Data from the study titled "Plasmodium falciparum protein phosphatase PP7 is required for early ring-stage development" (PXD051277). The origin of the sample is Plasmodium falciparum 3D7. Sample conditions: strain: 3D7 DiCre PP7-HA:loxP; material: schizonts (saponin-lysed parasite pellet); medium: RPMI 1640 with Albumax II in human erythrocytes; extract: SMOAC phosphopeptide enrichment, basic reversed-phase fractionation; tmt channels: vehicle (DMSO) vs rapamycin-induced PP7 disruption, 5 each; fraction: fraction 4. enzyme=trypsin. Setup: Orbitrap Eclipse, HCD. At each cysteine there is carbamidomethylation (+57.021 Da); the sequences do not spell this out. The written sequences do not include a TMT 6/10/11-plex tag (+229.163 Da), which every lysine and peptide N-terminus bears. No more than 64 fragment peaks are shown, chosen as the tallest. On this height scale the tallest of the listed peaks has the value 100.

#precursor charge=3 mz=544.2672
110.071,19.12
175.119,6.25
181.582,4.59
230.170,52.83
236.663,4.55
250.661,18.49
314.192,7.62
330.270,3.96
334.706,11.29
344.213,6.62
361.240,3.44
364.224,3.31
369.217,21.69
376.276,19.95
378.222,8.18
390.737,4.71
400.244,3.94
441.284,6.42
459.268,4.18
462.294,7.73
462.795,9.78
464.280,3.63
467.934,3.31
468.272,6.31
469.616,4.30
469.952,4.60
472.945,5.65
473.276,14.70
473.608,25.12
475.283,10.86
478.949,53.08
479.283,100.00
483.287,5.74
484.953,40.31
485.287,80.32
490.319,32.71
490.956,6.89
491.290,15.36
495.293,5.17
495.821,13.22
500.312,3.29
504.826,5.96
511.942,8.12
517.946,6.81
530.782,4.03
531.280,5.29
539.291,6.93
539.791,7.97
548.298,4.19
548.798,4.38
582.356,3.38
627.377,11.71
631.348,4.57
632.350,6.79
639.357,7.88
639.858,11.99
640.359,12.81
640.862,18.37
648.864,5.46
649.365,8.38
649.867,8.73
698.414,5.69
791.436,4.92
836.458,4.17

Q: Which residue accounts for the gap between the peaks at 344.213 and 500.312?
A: The gap equals 156.099 and corresponds to arginine (R), which has a residue mass of 156.101.

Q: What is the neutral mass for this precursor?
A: By the relation M = (m/z − 1.00728) × 3, M is 1629.780 Da.

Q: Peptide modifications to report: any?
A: Yes, the peptide bears phosphorylation on S4 and phosphorylation on S5.

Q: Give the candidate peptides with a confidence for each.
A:
- NRVS(ph)S(ph)AHNK - very strong, 99%

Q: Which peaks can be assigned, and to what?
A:
110.071	Imm-H
230.170	cleaved tag
250.661	b2++
314.192	y3++
334.706	b4-H3PO4++
344.213	b1+
376.276	y1+
483.287	b2-NH3+
490.319	y2+
500.312	b2+
582.356	b3-NH3+
627.377	y3+
698.414	y4+

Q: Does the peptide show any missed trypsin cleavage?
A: 1 altogether: after R2.